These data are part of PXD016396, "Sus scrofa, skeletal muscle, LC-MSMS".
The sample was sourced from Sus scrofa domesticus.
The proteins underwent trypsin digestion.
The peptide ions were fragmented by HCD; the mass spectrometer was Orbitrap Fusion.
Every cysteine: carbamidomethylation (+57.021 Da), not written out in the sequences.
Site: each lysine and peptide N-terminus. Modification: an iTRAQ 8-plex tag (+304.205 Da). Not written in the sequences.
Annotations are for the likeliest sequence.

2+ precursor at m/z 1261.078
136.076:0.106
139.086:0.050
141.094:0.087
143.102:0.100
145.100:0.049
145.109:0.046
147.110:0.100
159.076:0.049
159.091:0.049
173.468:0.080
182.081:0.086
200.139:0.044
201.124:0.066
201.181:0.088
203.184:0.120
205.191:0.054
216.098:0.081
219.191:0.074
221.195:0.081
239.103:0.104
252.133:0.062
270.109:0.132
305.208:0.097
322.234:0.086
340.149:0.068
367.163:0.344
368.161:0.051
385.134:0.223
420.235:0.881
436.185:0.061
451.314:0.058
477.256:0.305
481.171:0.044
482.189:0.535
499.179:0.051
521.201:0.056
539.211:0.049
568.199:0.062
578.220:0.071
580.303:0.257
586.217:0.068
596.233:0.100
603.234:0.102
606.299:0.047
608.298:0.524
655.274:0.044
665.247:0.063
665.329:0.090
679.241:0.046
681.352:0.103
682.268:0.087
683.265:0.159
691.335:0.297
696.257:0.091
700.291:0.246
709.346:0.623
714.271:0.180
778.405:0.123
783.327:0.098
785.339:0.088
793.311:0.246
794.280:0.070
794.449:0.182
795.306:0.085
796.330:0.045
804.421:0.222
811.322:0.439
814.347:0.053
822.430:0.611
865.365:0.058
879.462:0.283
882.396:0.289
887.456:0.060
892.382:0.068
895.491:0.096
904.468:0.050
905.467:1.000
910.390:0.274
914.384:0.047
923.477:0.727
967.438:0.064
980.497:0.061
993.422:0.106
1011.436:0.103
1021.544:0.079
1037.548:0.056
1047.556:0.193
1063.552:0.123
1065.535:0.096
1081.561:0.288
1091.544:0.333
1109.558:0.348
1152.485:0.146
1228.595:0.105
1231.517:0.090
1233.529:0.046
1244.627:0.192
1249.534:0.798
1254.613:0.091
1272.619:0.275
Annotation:
182.081  y1+
239.103  y2+
340.149  y3+
1152.485  y12+
1249.534  y13+
420.235  b1+
477.256  b2+
608.298  b3+
709.346  b4+
822.430  b5+
923.477  b6+
1109.558  b7+
1272.619  b8+
865.365  y9-H2O+
1231.517  y13-H2O+
691.335  b4-H2O+
804.421  b5-H2O+
905.467  b6-H2O+
1091.544  b7-H2O+
1254.613  b8-H2O+
580.303  a3+
681.352  a4+
1081.561  a7+
1244.627  a8+
159.076  internal-TG
201.124  internal-VT
216.098  internal-SQ
252.133  internal-PPG
270.109  internal-PGD
367.163  internal-PPGD
385.134  internal-PGDD
482.189  internal-PPGDD
499.179  internal-PGDDGG
539.211  internal-PPGDDG
136.076  Imm-Y
159.091  Imm-W
Possible peptides:
1) DGMTLTWYPPGDDGGSQVTGY | 99%
PTMs: only the fixed ones | Formula: C104[13C]7H161N26[15N]O38S | Monoisotopic mass: 2520.1422 Da | Explained intensity: 61% | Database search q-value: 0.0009 | Precursor neutral mass: 2520.141 Da | Termini: one end was not made by the enzyme